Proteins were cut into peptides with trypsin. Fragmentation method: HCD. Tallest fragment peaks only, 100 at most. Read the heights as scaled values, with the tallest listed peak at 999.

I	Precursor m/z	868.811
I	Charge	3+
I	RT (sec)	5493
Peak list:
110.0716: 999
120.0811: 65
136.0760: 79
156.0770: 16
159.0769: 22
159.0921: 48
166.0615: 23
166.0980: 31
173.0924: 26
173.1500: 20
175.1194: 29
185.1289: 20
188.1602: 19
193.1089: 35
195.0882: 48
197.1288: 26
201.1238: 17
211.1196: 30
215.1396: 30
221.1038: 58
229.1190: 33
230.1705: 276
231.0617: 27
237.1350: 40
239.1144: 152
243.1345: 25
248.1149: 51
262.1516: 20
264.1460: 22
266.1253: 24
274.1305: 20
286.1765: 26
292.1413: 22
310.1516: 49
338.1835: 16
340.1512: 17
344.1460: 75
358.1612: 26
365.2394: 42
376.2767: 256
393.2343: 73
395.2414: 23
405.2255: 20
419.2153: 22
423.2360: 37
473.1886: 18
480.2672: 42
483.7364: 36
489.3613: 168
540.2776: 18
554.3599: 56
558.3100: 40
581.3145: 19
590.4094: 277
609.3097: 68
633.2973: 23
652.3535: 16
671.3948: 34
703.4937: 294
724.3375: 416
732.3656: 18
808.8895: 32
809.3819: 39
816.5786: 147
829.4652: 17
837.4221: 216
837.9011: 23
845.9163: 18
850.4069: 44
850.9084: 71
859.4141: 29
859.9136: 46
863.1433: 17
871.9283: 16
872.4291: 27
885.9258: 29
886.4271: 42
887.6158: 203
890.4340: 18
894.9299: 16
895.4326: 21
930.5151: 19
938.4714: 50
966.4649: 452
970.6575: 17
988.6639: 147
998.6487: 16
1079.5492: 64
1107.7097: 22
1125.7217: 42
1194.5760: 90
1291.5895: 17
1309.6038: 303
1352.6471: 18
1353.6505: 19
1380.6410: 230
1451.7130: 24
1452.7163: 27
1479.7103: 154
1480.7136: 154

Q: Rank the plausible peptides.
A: (+229.16)-YSEDLELDDAVHTAILTLK(+229.16)
Assignment confidence: 99%
Close rivals: -

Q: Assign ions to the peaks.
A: 110.07 H immonium; 136.08 Y immonium; 173.09 internal-TA; 185.13 internal-AI; 197.13 internal-LT-H2O; 201.12 internal-DL-CO; 211.12 internal-HT-CO; 215.14 internal-LT; 221.10 internal-HT-H2O; 229.12 internal-DL; 230.17 cleaved tag; 231.06 internal-DD; 237.14 internal-VH; 239.11 internal-HT; 243.13 internal-LE; 286.18 internal-TAI; 292.14 internal-HTA-H2O; 310.15 internal-HTA; 338.18 internal-VHT; 340.15 internal-EDL-H2O; 344.15 internal-LDD; 358.16 internal-EDL; 365.24 a1; 376.28 y1; 393.23 b1; 423.24 internal-HTAI; 473.19 internal-ELDD; 480.27 b2; 489.36 y2; 554.36 y8-H2O++; 581.31 a3; 590.41 y3; 609.31 b3; 703.49 y4; 724.34 b4; 808.89 b12++; 816.58 y5; 837.42 b5; 850.41 b13-H2O++; 850.91 b13-H2O++ 13C; 859.41 b13++; 859.91 b13++ 13C; 863.14 p-NH3+++; 885.93 b14-H2O++; 886.43 b14-H2O++ 13C; 887.62 y6; 894.93 b14++; 895.43 b14++ 13C; 938.47 a6; 966.46 b6; 970.66 y7-H2O; 988.66 y7; 1079.55 b7; 1107.71 y8-H2O; 1125.72 y8; 1194.58 b8; 1291.59 b9-H2O; 1309.60 b9; 1352.65 a10; 1353.65 a10 13C; 1380.64 b10; 1451.71 a11; 1452.72 a11 13C; 1479.71 b11; 1480.71 b11 13C

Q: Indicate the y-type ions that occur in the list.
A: y1, y2, y3, y4, y5, y6, y7 and y8.